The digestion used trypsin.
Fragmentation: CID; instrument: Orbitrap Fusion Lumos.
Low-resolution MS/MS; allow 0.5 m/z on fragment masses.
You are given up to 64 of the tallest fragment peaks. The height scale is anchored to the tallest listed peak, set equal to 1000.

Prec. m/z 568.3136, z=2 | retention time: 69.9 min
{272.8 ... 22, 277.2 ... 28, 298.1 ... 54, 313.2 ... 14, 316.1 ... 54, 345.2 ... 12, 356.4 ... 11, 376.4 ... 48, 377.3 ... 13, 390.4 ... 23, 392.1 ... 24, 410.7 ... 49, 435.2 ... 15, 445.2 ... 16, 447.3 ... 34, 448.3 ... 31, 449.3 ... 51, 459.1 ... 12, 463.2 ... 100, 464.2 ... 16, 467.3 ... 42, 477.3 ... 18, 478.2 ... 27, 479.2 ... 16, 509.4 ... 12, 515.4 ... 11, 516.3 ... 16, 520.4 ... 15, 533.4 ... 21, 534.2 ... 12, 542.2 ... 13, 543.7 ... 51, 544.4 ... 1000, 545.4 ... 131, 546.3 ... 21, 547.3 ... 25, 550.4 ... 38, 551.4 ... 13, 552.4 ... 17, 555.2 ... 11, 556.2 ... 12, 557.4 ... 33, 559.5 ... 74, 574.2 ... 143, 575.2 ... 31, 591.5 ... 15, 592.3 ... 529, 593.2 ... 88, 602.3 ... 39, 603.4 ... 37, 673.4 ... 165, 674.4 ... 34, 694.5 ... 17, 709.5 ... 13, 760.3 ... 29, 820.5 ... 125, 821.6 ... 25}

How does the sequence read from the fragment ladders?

The precursor sits at m/z 568.3136 with charge 2+, so the neutral mass is 1134.613 Da.

The y series is read from the C-terminus and starts from water plus a proton (19.018):
y1 376.4: +357.4 = K(+229.16)
y2 447.3: +70.9 = A
y3 544.4: +97.1 = P
y4 673.4: +129.0 = E
y5 820.5: +147.1 = F
The whole peptide (MH+) lies 315.1 above the last y ion, matching possibly E + W (order not shown)

The b series is read from the N-terminus and starts from a proton (1.007):
b ion 316.1: +315.1 = possibly E + W (order not shown)
b ion 463.2: +147.1 = F
b ion 592.3: +129.1 = E
b ion 760.3: +168.0 = possibly A + P (order not shown)
Subtract the last b ion from the whole peptide (MH+, less water): 357.3 = K(+229.16)

Partial sequence: {315.1}FEPAK[TMT6plex].

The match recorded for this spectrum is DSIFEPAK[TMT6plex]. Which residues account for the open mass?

315.1 = DSI (calculated 315.143)
Its calculated mass is 1134.612 Da, and the precursor gives 1134.613.

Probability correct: 0.99
Annotated peaks:
m/z 544.4: y3
m/z 592.3: b5
m/z 673.4: y4
m/z 574.2: b5-H2O
m/z 545.4: y3 M+1
m/z 820.5: y5
m/z 463.2: b4
m/z 593.2: b5 M+1
m/z 316.1: b3
m/z 298.1: b3-H2O
m/z 410.7: y5(2+)
m/z 376.4: y1
m/z 467.3: y6(2+)
m/z 447.3: y2
m/z 674.4: y4 M+1
m/z 575.2: b5-H2O M+1
m/z 760.3: b7
m/z 821.6: y5 M+1
m/z 464.2: b4 M+1
m/z 377.3: y1 M+1